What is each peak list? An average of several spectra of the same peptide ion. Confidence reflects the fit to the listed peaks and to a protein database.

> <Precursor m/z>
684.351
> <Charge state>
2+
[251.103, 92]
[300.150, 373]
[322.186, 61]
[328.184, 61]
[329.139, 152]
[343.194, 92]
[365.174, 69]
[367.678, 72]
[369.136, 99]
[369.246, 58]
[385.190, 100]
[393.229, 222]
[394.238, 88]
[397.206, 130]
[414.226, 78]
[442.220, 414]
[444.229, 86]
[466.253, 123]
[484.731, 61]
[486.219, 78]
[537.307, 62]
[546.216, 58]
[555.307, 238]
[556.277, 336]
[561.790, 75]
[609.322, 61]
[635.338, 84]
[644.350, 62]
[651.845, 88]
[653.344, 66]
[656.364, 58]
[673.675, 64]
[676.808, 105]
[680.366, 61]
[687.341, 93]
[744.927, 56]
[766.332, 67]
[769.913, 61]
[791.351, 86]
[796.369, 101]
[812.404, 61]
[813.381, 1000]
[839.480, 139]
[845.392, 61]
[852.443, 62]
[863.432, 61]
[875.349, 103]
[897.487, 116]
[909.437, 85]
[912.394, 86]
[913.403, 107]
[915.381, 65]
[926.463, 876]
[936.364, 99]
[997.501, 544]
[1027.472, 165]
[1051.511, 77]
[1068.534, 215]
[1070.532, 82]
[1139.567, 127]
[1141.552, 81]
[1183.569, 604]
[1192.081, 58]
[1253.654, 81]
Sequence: ALDAALQEYAFR
Certainty: 0.99
Competing matches: none
Calculated monoisotopic mass: 1366.6881 Da
Share of listed intensity explained: 58%
Cleavages seen: 8 of 11
Stretches of unproven order: A1-L2, Q7-E8, F11-R12
Assignments: y6 813.381 | y7 926.463 | y10 1183.569 | y8 997.501 | b5 442.220 | b3 300.150 | y4 556.277 | b6 555.307 | y3 393.229 | y9 1068.534 | y6-17 796.369 | y3+i 394.238 | y7-17 909.437 | a5 414.226 | y9-17 1051.511 | b6-18 537.307 | y2 322.186 | b8 812.404

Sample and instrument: Species of origin: Zea mays. The method of fragmentation was CID.